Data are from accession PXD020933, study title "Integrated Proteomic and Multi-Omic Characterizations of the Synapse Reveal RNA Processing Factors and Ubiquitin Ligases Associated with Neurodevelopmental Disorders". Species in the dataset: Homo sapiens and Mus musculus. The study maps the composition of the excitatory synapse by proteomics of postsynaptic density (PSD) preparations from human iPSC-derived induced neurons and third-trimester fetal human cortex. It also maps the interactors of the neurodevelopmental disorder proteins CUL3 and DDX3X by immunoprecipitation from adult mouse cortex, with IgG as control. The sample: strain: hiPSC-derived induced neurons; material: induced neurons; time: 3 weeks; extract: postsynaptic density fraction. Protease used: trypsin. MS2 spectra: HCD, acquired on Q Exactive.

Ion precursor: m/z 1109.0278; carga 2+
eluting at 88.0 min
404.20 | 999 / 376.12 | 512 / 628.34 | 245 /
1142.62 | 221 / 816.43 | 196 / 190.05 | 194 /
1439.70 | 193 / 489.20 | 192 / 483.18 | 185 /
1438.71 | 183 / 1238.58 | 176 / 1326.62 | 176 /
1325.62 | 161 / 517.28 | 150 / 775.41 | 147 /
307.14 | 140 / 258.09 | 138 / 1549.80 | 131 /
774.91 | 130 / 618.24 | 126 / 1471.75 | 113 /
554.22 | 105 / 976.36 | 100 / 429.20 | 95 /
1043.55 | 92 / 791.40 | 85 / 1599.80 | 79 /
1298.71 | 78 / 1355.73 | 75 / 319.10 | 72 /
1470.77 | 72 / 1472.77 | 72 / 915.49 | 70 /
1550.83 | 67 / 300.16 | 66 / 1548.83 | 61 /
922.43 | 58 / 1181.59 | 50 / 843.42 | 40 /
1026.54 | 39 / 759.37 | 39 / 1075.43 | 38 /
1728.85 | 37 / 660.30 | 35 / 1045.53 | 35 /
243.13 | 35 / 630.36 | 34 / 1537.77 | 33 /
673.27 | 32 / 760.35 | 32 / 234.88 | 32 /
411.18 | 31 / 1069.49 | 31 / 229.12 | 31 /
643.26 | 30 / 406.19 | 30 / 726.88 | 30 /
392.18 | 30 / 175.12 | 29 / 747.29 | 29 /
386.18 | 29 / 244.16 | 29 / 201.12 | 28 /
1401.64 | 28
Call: [+43.0058]-M[+15.9949]EGLEENGGVVQVGELLPC[+57.0215]K, probable, 85%
Modifications: carbamylation on the N-terminus, oxidation on M1 and carbamidomethylation on C19
Formula: C92H153N25O34S2
Calculated monoisotopic mass: 2216.0453 Da
Precursor error: -1.9 ppm
Protein's organism: Homo sapiens
Measured neutral mass: 2216.041 Da
Fragment matches: 300.16 [int. EGL], 307.14 [y2], 386.18 [y3-H2O], 404.20 [y3], 429.20 [int. EGLE], 517.28 [y4], 630.36 [y5], 726.88 [y14-NH3^2], 791.40 [y15-NH3^2], 816.43 [y7], 915.49 [y8], 1026.54 [y9-NH3], 1043.55 [y9], 1075.43 [b10], 1142.62 [y10], 1298.71 [y12], 1355.73 [y13], 1401.64 [b13]